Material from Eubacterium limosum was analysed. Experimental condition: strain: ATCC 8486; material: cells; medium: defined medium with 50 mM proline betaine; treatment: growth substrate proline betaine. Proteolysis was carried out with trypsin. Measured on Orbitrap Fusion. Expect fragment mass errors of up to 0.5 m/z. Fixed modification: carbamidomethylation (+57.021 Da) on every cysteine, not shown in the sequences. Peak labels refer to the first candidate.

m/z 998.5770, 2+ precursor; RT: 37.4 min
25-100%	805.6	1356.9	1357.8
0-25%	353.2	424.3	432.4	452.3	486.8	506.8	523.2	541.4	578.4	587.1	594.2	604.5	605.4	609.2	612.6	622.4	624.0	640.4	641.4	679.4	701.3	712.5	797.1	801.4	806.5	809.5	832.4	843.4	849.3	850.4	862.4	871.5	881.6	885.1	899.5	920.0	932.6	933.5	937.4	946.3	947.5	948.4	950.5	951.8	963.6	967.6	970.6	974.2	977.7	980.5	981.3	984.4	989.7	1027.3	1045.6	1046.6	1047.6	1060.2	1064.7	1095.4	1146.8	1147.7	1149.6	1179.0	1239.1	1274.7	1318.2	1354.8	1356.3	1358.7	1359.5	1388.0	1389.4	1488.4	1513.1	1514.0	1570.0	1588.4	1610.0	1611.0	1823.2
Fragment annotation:
y5	609.2
y8 +PII	932.6
y9 +I	1045.6
y10 +T	1146.8
y12 +PL	1356.9
y15 +PGV	1610.0
y15++	805.6
y16++ +S	849.3
y17++ +T	899.5
b6	541.4
b7 +V	640.4
b11	1064.7
b7-H2O	622.4
b11-H2O	1046.6
parent-H2O++	989.7
b7 13C	641.4
y8 13C	933.5
b11-H2O 13C	1047.6
y10 13C	1147.7
y12 13C	1357.8
y15 13C	1611.0
Potential peptides:
1. VVTSPGVPLTIPIIAEAYR | 99%
Formula: C93H154N22O26 | Monoisotopic mass: 1995.1405 Da | Explained intensity: 71% | From protein: UDP-N-acetylmuramoylalanine--D-glutamate ligase (murD, A0AAC9QXR6) | Residues the ladder does not order: P5-G6, P8-L9, P12-I14, A15-R19